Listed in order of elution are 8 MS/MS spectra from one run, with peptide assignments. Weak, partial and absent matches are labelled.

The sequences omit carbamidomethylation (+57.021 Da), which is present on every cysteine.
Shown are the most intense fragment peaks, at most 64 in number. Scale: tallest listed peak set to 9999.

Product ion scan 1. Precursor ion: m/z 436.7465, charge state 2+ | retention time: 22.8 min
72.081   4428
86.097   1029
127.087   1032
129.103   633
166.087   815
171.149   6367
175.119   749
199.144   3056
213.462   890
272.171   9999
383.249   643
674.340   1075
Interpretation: VVVSTDPR (0.90)
Chemical formula: C37H65N11O13; Precursor error: +2.4 ppm; Order not shown by the fragments: V3-D6
Labelled peaks:
72.081: imm V
171.149: a2
175.119: y1
199.144: b2
272.171: y2
674.340: y6

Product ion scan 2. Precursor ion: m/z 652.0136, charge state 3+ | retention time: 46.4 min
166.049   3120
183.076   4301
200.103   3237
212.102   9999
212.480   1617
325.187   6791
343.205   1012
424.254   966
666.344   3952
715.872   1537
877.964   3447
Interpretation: AQPNLVGYGAAPTSAGRPAR (0.60); or something else (0.40)
Labelled peaks:
183.076: b2-NH3
200.103: b2
212.102: internal PN
325.187: internal PNL
343.205: y3
424.254: internal PNLV
666.344: y14 2+
715.872: y15 2+
877.964: y18 2+

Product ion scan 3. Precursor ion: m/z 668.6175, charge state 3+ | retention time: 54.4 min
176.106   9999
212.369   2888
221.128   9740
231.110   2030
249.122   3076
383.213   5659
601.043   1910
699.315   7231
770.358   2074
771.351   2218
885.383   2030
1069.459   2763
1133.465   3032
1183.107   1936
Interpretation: FTFSSDSVTM(ox)DASGGDHAR (0.90)
Chemical formula: C82H122N24O33S; Precursor error: -1.0 ppm; Order not shown by the fragments: F1-T2, F3-V8, T9-M10, S13-D16, H17-R19
Labelled peaks:
221.128: a2
231.110: b2-H2O
249.122: b2
383.213: y3
699.315: y7
770.358: y8
885.383: y9
1069.459: y11-CH4SO
1133.465: y11

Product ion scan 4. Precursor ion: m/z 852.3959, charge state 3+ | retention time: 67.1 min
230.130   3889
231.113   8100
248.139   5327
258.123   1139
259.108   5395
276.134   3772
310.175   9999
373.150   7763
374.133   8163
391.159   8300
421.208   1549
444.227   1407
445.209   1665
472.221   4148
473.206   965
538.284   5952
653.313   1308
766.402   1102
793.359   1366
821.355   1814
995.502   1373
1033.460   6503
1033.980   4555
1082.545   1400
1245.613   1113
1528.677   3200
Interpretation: QFDVPEDDRAHYSAGTIDVEYK (0.90)
Chemical formula: C112H163N29O40; Precursor error: +1.8 ppm; Order not shown by the fragments: Q1-F2, P5-H11, A14-T16, V19-E20, Y21-K22
Labelled peaks:
248.139: a2
258.123: b2-H2O
259.108: b2-NH3
276.134: b2
310.175: y2
373.150: b3-H2O
374.133: b3-NH3
391.159: b3
421.208: y3-H2O
472.221: b4-H2O
473.206: b4-NH3
538.284: y4
653.313: y5
766.402: y6
995.502: y9
1033.460: y18 2+
1082.545: y10
1245.613: y11

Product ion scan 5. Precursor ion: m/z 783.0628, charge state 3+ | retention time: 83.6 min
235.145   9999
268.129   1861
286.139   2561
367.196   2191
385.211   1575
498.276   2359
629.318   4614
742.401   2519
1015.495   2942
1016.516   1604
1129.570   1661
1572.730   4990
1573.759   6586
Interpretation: VYPSTVKPISEMSGELMSHVR (0.90)
Chemical formula: C102H167N27O32S2; Precursor error: -2.0 ppm; Order not shown by the fragments: V1-M12, S13-E15, S18-R21
Labelled peaks:
235.145: a2
268.129: internal PST-H2O
286.139: internal PST
498.276: y4
629.318: y5
742.401: y6
1015.495: y9

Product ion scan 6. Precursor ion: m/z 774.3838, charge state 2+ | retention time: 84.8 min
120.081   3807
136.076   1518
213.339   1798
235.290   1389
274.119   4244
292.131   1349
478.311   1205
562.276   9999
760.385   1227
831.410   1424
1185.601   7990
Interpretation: GSFAPTGVAWGIDNR (0.90)
Chemical formula: C69H102N20O21; Precursor error: +0.1 ppm; Order not shown by the fragments: G1-F3, P5-V8, W10-R15
Labelled peaks:
120.081: imm F
274.119: b3-H2O
292.131: b3
760.385: y6
831.410: y7
1185.601: y11

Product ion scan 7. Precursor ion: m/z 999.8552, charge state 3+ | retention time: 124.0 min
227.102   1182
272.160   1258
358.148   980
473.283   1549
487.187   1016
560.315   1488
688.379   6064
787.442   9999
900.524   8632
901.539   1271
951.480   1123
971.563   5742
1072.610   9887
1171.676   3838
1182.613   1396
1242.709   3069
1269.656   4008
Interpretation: TVAAGPGPDRFLSPEMEAVTALVQSGAVAR (0.90)
Chemical formula: C130H213N37O42S; Precursor error: +1.6 ppm; Order not shown by the fragments: T1-A3, A4-S13, P14-E17, G26-R30
Labelled peaks:
227.102: internal PE
272.160: b3
473.283: y5
487.187: internal PEME
560.315: y6
688.379: y7
787.442: y8
900.524: y9
971.563: y10
1072.610: y11
1171.676: y12
1242.709: y13
1269.656: b13

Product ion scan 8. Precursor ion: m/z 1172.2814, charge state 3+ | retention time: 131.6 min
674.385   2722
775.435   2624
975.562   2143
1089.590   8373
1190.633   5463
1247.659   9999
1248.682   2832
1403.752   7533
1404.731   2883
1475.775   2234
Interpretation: ETTAQEILRDTDGAVDILVAGVGTGGTVTGTGQALK (0.60); or something else (0.40)
Labelled peaks:
674.385: y7
775.435: y8
1089.590: y12
1190.633: y13
1247.659: y14
1403.752: y16

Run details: The sample is from Microbacterium sp. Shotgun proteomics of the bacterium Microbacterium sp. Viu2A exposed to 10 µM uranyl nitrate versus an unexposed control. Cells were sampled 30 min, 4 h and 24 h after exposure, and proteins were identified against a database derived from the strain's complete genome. Sample details: strain: Viu2A. The protease here was trypsin. MS instrument: Q Exactive HF.